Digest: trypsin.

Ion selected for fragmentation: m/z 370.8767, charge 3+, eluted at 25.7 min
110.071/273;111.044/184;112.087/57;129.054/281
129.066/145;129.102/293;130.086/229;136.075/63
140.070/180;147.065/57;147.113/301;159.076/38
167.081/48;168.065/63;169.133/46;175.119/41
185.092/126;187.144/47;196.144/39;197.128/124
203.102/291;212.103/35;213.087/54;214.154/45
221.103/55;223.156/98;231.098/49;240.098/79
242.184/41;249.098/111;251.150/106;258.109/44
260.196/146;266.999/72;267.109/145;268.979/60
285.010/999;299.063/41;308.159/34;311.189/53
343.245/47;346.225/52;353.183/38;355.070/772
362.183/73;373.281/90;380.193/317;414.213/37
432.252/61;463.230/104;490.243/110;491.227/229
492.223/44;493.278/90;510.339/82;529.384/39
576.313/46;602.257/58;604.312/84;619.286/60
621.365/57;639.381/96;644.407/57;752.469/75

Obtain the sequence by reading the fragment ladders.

Taking the precursor at m/z 370.8767 with its charge of 3+, we get a neutral mass of 1109.608 Da.

y ions in order from the C-terminus, measured from water plus a proton (19.018):
y1 147.113: +128.095 = K
y2 260.196: +113.083 = L/I
y3 373.281: +113.085 = L/I
y4 510.339: +137.058 = H
y5 639.381: +129.042 = E
y6 752.469: +113.088 = L/I
From the end of the y ladder to the whole peptide (MH+): 358.15 = a gap, not read here

Sequence with mass gaps: [gap 358.15]LEHLLK. L is written for L/I.

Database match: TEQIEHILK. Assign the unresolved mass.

358.15 Da is TEQ, whose residues add up to 358.149.
Calculated mass 1109.608 Da; observed 1109.608 Da.

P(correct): 99%
Fragment ions: 110.071 is H immonium, 129.102 is y1-H2O, 130.086 is y1-NH3, 147.113 is y1, 187.144 is y3^2, 203.102 is a2, 213.087 is b2-H2O, 231.098 is b2, 242.184 is y2-H2O, 260.196 is y2, 311.189 is y5-H2O^2, 362.183 is int(IEH-H2O), 373.281 is y3, 380.193 is int(IEH), 432.252 is y7-NH3^2, 493.278 is int(IEHI), 510.339 is y4, 621.365 is y5-H2O, 639.381 is y5, 752.469 is y6